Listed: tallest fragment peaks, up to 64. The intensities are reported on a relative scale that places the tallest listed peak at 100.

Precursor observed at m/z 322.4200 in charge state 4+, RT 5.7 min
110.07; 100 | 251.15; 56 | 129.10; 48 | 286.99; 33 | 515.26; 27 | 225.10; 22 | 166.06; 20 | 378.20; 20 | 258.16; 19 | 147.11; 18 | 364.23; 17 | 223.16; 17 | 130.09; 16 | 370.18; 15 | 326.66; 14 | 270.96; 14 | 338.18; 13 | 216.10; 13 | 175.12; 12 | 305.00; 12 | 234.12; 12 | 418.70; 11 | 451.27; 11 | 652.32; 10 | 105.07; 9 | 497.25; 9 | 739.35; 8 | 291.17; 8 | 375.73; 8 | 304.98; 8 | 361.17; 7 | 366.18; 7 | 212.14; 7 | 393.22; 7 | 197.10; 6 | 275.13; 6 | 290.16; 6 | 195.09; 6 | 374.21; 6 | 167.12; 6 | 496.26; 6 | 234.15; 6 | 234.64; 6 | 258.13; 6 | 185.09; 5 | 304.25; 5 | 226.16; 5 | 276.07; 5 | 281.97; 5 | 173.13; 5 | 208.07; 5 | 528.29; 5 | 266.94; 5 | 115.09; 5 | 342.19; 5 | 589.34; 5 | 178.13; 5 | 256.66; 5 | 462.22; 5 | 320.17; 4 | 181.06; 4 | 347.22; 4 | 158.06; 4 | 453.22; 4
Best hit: IHLSPSHHSGSK
Confidence in the match: 99%
Not ruled out: n/a
Modifications: none; Precursor error: -1.4 ppm; Explained intensity: 62%; Bonds covered: 10 of 11; Protein match: Succinate dehydrogenase [ubiquinone] cytochrome b small subunit, mitochondrial (SDHD, O14521); Location: 49-60; Observed mass: 1285.651 Da
Identified fragments:
110.07; 100 <H immonium> | 251.15; 56 <b2> | 129.10; 48 <y1-H2O> | 286.99; 33 <unassigned> | 515.26; 27 <y5> | 225.10; 22 <int SH> | 166.06; 20 <unassigned> | 378.20; 20 <y4> | 258.16; 19 <unassigned> | 147.11; 18 <y1> | 364.23; 17 <b3> | 223.16; 17 <a2> | 130.09; 16 <y1-NH3> | 370.18; 15 <y7^2> | 326.66; 14 <y6^2> | 270.96; 14 <unassigned> | 338.18; 13 <int HLS> | 216.10; 13 <unassigned> | 175.12; 12 <unassigned> | 305.00; 12 <unassigned> | 234.12; 12 <unassigned> | 418.70; 11 <y8^2> | 451.27; 11 <b4> | 652.32; 10 <y6> | 105.07; 9 <unassigned> | 497.25; 9 <y5-H2O> | 739.35; 8 <y7> | 291.17; 8 <y3> | 375.73; 8 <unassigned> | 304.98; 8 <unassigned> | 361.17; 7 <y4-NH3> | 366.18; 7 <unassigned> | 212.14; 7 <unassigned> | 393.22; 7 <unassigned> | 197.10; 6 <int SH-CO> | 275.13; 6 <int HH> | 290.16; 6 <unassigned> | 195.09; 6 <unassigned> | 374.21; 6 <unassigned> | 167.12; 6 <unassigned> | 496.26; 6 <unassigned> | 234.15; 6 <y2> | 234.64; 6 <unassigned> | 258.13; 6 <y5^2> | 185.09; 5 <int SP> | 304.25; 5 <unassigned> | 226.16; 5 <unassigned> | 276.07; 5 <unassigned> | 281.97; 5 <unassigned> | 173.13; 5 <unassigned> | 208.07; 5 <unassigned> | 528.29; 5 <unassigned> | 266.94; 5 <unassigned> | 115.09; 5 <unassigned> | 342.19; 5 <unassigned> | 589.34; 5 <unassigned> | 178.13; 5 <unassigned> | 256.66; 5 <unassigned> | 462.22; 5 <y9^2> | 320.17; 4 <int HLS-H2O> | 181.06; 4 <unassigned> | 347.22; 4 <unassigned> | 158.06; 4 <unassigned> | 453.22; 4 <y9-H2O^2>

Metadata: Species sampled: Homo sapiens. Sample conditions: strain: HEK293; material: cells; fraction: 09. Fragmentation method: HCD.